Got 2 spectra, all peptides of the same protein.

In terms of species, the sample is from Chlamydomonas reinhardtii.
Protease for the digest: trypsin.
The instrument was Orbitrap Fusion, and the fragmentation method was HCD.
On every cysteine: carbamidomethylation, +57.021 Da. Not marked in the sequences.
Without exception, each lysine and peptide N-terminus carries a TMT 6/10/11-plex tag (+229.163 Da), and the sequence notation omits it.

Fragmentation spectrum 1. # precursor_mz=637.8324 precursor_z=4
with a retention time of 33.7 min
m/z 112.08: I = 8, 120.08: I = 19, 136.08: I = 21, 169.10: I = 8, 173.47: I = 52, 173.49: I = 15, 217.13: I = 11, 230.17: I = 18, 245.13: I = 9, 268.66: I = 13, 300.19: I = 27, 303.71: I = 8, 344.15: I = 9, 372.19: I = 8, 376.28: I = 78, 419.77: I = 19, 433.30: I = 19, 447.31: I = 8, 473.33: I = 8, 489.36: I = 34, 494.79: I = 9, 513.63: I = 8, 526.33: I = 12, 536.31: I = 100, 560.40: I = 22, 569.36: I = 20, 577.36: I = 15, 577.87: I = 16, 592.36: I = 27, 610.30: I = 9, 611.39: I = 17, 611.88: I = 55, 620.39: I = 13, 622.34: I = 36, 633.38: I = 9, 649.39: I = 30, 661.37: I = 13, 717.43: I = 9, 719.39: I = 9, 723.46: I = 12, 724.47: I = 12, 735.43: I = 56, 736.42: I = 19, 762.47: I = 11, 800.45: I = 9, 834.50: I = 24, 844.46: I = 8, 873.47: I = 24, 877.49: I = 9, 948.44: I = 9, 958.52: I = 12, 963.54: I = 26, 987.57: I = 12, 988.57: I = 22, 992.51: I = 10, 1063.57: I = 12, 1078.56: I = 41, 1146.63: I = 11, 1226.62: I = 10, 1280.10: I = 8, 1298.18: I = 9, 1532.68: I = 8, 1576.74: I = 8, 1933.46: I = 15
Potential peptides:
* YQTLVEDPFYAN[+0.9840]DLICK (0.98)
What each peak is: 536.31 -> y(2)+, 376.28 -> y(1)+, 735.43 -> b(4)+, 1078.56 -> b(7)+, 622.34 -> b(3)+, 649.39 -> y(3)+, 963.54 -> b(6)+, 834.50 -> b(5)+, 136.08 -> imm(Y), 120.08 -> imm(F), 230.17 -> tag ion, 268.66 -> y(2)++, 1063.57 -> y(7)+, 762.47 -> y(4)+, 217.13 -> internal-PF-CO, 992.51 -> y(6)+, 1226.62 -> y(8)+, 344.15 -> internal-VED, 245.13 -> internal-PF, 717.43 -> b(4)-H2O+, 877.49 -> y(5)+

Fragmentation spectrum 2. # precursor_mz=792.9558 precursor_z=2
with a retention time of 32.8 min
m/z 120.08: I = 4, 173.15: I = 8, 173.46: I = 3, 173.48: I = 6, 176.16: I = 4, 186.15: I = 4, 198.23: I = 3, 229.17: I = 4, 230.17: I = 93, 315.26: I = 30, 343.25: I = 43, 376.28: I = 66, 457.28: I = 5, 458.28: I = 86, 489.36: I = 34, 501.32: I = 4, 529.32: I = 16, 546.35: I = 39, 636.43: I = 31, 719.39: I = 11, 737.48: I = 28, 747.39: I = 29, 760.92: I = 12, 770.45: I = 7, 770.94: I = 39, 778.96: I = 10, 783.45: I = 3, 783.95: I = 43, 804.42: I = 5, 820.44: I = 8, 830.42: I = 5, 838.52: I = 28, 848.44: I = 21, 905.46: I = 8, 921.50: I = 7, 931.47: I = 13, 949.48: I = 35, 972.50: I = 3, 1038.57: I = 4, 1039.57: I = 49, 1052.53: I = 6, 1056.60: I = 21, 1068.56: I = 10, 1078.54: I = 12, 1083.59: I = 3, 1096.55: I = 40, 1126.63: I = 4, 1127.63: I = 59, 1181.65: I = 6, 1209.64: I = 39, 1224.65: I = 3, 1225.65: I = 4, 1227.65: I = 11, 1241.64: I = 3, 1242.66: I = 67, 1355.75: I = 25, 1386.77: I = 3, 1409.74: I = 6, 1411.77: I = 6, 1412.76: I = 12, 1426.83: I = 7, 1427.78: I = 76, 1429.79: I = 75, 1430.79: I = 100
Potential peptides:
* IDAW[+31.9898]TTFLK (0.90)
What each peak is: 230.17 -> tag ion, 458.28 -> b(2)+, 1242.66 -> y(8)+, 376.28 -> y(1)+, 1127.63 -> y(7)+, 1039.57 -> y(6)-NH3+, 343.25 -> b(1)+, 783.95 -> p-H2O++, 1096.55 -> b(7)+, 1209.64 -> b(8)+, 949.48 -> b(6)+, 489.36 -> y(2)+, 636.43 -> y(3)+, 315.26 -> a(1)+, 747.39 -> b(4)+, 737.48 -> y(4)+, 838.52 -> y(5)+, 848.44 -> b(5)+, 1056.60 -> y(6)+, 529.32 -> b(3)+, 931.47 -> b(6)-H2O+, 1078.54 -> b(7)-H2O+, 719.39 -> a(4)+, 1068.56 -> a(7)+, 820.44 -> a(5)+, 1181.65 -> a(8)+, 830.42 -> b(5)-H2O+, 1225.65 -> y(8)-H2O+ isotope, 120.08 -> imm(F), 501.32 -> a(3)+, 1224.65 -> y(8)-H2O+

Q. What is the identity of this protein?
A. Uncharacterized protein (CHLRE_01g010400v5, A8HP72).

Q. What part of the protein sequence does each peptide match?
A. YQTLVEDPFYANDLICK (45-61), IDAWTTFLK (105-113).

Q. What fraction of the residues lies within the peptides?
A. Coverage 14% (26/187 residues).